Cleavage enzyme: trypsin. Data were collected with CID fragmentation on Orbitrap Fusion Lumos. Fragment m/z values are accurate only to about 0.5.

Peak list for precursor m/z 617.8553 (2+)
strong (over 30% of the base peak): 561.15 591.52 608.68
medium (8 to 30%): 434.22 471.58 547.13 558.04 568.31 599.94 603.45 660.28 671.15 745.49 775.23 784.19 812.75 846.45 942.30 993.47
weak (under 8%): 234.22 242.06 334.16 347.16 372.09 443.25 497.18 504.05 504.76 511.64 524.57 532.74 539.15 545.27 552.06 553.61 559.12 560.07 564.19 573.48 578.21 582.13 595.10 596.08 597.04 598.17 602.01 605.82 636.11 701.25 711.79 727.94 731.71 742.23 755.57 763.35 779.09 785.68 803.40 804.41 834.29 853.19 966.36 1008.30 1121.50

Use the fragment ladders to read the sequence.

Taking the precursor at m/z 617.8553 with its charge of 2+, we get a neutral mass of 1233.696 Da.

y fragments, read from the C-terminus, starting with one water and one proton (19.018):
y2 234.22: +215.20 = a gap that fits K/Q + S, or N + T (order open)
y3 347.16: +112.94 = L/I
y4 434.22: +87.06 = S
y5 547.13: +112.91 = L/I
y6 660.28: +113.15 = L/I
y7 775.23: +114.95 = D
y8 846.45: +71.22 = A
y9 993.47: +147.02 = F
Gap between the last y ion and the whole peptide (MH+): 241.23 = a gap that fits K/Q + L/I (order open)

So far the sequence reads <241.23>FADLLSL<215.20>, with masses in place of the unread parts. L is written for L/I.

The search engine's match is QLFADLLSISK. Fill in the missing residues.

Gap 241.23 -> QL (241.143)
Gap 215.20 -> SK (215.127)
Peptide mass: 1233.697 Da (calculated).

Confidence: secure
Ion assignments:
precursor-H2O++: 608.68
y4+: 434.22
y9+: 993.47
y5+: 547.13
b6-NH3+: 671.15
y8+: 846.45
y7+: 775.23
b7-NH3+: 784.19
b5-NH3+: 558.04
y6+: 660.28
b3-NH3+: 372.09
b4-NH3+: 443.25
y3+: 347.16
y2+: 234.22
b2+: 242.06
b5-NH3+ M+1: 559.12